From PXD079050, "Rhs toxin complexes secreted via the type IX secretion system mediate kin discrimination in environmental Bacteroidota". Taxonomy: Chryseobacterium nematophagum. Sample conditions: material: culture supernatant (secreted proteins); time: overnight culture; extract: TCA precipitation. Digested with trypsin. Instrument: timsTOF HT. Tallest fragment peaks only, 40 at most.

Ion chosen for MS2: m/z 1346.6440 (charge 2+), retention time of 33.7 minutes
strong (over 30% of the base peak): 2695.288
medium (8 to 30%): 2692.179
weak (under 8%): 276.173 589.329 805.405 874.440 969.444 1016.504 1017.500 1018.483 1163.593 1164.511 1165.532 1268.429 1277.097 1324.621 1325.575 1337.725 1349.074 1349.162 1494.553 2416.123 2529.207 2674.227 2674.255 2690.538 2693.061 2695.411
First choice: YLPSPMDKDDIKGTDPNTDAEITR [60%] / other [40%]
Annotation: {"y5": 589.329, "y7": 805.405, "y9": 1016.504, "y22": 2416.123, "y23": 2529.207}